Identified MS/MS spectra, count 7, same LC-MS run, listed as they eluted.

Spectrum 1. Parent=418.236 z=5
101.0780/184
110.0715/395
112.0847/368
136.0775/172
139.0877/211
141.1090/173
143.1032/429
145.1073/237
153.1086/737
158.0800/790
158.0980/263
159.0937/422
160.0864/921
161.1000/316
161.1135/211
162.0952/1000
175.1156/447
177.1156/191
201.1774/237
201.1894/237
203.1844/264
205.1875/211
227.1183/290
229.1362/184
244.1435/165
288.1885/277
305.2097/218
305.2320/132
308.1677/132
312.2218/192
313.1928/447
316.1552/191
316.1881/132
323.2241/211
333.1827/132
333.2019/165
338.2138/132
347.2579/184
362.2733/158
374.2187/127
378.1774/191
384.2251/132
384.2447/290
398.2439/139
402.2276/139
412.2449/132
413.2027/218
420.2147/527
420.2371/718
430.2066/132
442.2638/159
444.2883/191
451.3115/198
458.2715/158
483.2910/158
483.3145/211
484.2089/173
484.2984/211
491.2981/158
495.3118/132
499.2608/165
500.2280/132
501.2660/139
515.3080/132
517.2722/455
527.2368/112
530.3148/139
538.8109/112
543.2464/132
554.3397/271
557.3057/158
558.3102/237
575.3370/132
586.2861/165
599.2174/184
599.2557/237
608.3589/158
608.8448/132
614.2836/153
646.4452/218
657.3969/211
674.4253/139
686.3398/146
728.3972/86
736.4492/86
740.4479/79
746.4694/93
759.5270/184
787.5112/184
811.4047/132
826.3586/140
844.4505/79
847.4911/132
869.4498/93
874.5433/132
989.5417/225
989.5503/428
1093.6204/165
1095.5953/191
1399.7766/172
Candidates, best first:
#1 [+304.2054]-RNVLSDSRPAVAPSSAR	probable, 90%
Explained intensity: 14%
What each peak is: y1+ at 175.1156; y3+ at 333.1827; y4+ at 420.2147; y5+ at 517.2722; b3+ at 674.4253; b4+ at 787.5112; b5+ at 874.5433; b6+ at 989.5503; b7++ at 538.8109; y5-H2O+ at 499.2608; b3-NH3+ at 657.3969; whole tag at 305.2097

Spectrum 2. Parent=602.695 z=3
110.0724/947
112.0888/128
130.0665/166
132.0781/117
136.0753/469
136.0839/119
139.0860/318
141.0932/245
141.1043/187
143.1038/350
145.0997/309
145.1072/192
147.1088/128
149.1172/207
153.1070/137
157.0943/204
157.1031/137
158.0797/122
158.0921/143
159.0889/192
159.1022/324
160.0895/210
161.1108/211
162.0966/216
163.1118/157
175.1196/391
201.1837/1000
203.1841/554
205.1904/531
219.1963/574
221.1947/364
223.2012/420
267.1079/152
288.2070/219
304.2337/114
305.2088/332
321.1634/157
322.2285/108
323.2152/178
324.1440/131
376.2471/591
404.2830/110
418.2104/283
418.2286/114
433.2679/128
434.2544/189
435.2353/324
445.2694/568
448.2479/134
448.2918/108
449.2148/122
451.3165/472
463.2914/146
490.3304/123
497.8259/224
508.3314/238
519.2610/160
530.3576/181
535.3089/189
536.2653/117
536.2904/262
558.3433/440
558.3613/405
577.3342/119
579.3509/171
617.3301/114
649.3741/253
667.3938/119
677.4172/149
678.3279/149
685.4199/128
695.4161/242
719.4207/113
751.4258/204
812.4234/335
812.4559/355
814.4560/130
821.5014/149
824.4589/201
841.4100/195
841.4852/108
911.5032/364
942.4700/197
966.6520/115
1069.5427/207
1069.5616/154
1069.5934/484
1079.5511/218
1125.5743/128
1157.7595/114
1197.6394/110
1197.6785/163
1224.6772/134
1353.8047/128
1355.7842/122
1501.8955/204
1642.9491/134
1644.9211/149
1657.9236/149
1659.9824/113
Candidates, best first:
#1 [+304.2054]-K[+304.2054]GTVYLTPYR	confident, 99%
Explained intensity: 16%
What each peak is: y1+ at 175.1196; y3+ at 435.2353; y4+ at 536.2904; y5+ at 649.3741; y6+ at 812.4234; y7+ at 911.5032; y9+ at 1069.5616; b3++ at 448.2918; b4++ at 497.8259; b5++ at 579.3509; y1-NH3+ at 158.0921; y3-NH3+ at 418.2104; y4-NH3+ at 519.2610; b7-H2O++ at 677.4172; imm. Y at 136.0753

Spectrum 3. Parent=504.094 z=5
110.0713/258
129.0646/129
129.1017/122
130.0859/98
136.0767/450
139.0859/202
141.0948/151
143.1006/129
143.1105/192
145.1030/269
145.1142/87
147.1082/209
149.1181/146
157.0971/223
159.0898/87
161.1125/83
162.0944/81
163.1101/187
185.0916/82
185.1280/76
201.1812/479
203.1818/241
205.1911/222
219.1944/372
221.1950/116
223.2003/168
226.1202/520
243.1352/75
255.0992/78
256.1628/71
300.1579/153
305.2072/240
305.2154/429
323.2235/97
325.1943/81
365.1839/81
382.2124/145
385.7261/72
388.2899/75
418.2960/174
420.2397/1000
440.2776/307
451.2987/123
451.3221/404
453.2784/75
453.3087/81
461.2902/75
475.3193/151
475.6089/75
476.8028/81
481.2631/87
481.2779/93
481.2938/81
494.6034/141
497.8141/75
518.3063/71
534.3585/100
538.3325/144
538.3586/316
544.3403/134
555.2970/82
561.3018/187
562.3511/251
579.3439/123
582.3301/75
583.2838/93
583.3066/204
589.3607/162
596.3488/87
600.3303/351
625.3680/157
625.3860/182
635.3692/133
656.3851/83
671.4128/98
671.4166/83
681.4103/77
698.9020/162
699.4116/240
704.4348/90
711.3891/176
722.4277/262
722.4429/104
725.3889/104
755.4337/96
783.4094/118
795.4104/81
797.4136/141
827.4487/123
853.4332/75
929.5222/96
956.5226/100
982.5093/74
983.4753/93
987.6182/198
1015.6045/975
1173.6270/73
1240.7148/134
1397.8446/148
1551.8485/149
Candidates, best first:
#1 [+304.2054]-DYK[+304.2054]PQVGVIADPSSK[+304.2054]	confident, 99%
Explained intensity: 30%
What each peak is: y1+ at 451.3221; y2+ at 538.3586; y3+ at 625.3860; y4+ at 722.4277; b1+ at 420.2397; b2+ at 583.3066; b3+ at 1015.6045; b5+ at 1240.7148; b7++ at 698.9020; y4-H2O+ at 704.4348; a2+ at 555.2970; a3+ at 987.6182; internal IAD at 300.1579; internal PQVGV at 481.2779; imm. Y at 136.0767; whole tag at 305.2154

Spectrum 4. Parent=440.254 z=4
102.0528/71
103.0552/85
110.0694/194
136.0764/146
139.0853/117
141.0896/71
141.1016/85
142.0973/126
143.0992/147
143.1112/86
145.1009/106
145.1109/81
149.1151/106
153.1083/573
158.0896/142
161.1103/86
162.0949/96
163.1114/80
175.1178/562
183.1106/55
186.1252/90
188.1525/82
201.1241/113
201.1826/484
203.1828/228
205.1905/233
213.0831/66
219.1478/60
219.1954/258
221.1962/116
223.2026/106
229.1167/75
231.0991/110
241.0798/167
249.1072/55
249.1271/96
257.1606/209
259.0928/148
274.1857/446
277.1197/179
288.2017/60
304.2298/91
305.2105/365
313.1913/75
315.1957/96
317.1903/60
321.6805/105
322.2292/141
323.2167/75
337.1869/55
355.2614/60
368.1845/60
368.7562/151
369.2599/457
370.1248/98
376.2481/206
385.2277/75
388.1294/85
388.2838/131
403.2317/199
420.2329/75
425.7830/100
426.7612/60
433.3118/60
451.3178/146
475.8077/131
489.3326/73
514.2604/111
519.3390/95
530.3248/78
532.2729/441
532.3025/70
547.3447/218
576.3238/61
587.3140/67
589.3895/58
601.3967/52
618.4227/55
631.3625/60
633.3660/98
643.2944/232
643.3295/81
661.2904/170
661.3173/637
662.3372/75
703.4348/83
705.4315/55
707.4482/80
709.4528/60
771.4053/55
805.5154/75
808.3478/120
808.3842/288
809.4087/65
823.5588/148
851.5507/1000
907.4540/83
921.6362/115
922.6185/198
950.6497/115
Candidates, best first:
#1 [+304.2054]-K[+304.2054]NVFEEEVR	confident, 99%
Explained intensity: 38%
What each peak is: y1+ at 175.1178; y2+ at 274.1857; y3+ at 403.2317; y4+ at 532.2729; y5+ at 661.3173; y6+ at 808.3842; y7+ at 907.4540; b1++ at 369.2599; b2+ at 851.5507; b3++ at 475.8077; y1-NH3+ at 158.0896; y2-NH3+ at 257.1606; y4-H2O+ at 514.2604; y5-H2O+ at 643.2944; a2+ at 823.5588; a3+ at 922.6185; whole tag at 305.2105

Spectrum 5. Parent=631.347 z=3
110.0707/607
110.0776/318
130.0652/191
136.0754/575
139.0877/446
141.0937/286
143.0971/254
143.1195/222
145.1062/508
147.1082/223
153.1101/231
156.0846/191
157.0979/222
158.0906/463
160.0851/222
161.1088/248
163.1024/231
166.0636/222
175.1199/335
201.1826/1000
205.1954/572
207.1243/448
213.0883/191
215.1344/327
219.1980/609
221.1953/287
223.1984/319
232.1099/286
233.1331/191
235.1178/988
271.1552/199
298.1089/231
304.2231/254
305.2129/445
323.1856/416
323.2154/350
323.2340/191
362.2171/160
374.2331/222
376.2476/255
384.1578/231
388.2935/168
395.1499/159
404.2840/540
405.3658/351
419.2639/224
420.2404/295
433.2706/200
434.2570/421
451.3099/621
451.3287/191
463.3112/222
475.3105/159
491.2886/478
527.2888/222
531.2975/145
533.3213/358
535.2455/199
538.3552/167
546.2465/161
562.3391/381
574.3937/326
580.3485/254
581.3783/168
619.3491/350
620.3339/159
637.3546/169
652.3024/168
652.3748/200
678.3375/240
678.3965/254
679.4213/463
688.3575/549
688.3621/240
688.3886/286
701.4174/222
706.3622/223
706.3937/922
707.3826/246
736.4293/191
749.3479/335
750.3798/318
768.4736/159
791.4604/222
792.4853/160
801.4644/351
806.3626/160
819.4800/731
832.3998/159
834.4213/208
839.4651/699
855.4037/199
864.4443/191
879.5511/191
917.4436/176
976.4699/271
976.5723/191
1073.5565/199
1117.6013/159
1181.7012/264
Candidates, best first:
#1 [+304.2054]-WQSIPHC[+57.0215]VEK[+304.2054]	confident, 99%
Explained intensity: 25%
What each peak is: y1+ at 451.3099; y3+ at 679.4213; y4+ at 839.4651; y4++ at 420.2404; y6+ at 1073.5565; y8++ at 637.3546; b1+ at 491.2886; b2+ at 619.3491; b3+ at 706.3937; b4+ at 819.4800; b6++ at 527.2888; y2-H2O+ at 562.3391; b3-H2O+ at 688.3621; b4-H2O+ at 801.4644; a3+ at 678.3965; internal PHC[+57.0215] at 395.1499; imm. H at 110.0707; whole tag at 305.2129

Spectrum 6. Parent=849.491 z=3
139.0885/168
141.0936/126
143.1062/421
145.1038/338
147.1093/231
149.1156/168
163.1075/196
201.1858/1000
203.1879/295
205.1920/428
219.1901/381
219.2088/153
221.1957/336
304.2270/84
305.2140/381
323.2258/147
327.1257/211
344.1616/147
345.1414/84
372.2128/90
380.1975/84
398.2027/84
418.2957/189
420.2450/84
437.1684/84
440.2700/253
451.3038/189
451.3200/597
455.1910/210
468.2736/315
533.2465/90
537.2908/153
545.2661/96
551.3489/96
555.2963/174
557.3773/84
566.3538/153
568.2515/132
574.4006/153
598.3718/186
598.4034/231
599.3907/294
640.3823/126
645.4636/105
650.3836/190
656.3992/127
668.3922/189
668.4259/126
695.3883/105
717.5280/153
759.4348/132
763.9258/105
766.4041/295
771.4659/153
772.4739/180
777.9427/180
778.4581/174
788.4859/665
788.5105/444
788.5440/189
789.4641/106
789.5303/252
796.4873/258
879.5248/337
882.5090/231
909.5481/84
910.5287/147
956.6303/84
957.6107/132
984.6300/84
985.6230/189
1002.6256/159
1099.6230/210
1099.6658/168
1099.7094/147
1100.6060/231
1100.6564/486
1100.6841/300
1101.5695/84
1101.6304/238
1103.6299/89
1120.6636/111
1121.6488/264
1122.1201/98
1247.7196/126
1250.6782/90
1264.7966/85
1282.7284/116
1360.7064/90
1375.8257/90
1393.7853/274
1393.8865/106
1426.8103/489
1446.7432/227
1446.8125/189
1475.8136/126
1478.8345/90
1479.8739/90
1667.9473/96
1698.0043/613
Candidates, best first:
#1 [+304.2054]-YSLK[+304.2054]PNDQILAEDK[+304.2054]	confident, 99%
Explained intensity: 20%
What each peak is: y1+ at 451.3200; y2+ at 566.3538; y3+ at 695.3883; y5+ at 879.5248; y7+ at 1120.6636; b1+ at 468.2736; b3+ at 668.3922; b4+ at 1100.6841; b6++ at 656.3992; b7+ at 1426.8103; b8++ at 777.9427; b9+ at 1667.9473; y7-NH3+ at 1103.6299; b2-H2O+ at 537.2908; b3-H2O+ at 650.3836; b10-NH3++ at 882.5090; whole tag at 305.2140

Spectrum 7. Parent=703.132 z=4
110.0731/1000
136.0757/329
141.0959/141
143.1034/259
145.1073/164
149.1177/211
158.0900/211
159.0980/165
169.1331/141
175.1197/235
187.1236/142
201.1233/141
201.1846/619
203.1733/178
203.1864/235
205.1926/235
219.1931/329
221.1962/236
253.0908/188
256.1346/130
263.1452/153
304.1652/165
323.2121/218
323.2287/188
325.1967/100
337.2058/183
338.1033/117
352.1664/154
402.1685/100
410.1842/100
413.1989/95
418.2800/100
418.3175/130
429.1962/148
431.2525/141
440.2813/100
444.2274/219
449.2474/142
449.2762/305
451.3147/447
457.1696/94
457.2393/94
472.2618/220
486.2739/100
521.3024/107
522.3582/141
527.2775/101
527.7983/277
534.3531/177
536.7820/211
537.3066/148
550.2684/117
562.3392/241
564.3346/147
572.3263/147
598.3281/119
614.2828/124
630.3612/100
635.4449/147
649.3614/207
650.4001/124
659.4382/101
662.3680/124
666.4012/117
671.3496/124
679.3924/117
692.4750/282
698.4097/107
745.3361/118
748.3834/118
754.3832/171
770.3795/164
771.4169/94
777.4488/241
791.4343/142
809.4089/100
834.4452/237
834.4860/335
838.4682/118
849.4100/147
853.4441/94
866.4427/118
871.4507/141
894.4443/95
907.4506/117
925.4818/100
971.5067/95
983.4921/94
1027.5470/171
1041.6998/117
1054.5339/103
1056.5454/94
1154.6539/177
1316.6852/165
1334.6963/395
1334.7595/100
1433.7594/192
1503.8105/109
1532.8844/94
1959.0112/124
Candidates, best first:
#1 [+304.2054]-SGISQGHTVYVVHDGFEGLAK[+304.2054]	probable, 90%
Explained intensity: 24%
What each peak is: y1+ at 451.3147; y2+ at 522.3582; y3+ at 635.4449; b3+ at 562.3392; b5+ at 777.4488; b7+ at 971.5067; b7++ at 486.2739; b8++ at 536.7820; b10+ at 1334.6963; b11+ at 1433.7594; y15-NH3+ at 1959.0112; b2-H2O+ at 431.2525; b10-H2O+ at 1316.6852; a3+ at 534.3531; imm. H at 110.0731; imm. Y at 136.0757

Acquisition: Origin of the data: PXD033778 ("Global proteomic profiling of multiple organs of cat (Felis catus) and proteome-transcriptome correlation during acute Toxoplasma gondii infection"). Species: Felis catus. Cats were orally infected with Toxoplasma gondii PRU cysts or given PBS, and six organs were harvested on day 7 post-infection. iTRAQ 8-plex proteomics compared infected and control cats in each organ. Sample conditions: time: 7 days post-infection. Protease used: trypsin. Spectrometer: TripleTOF 5600.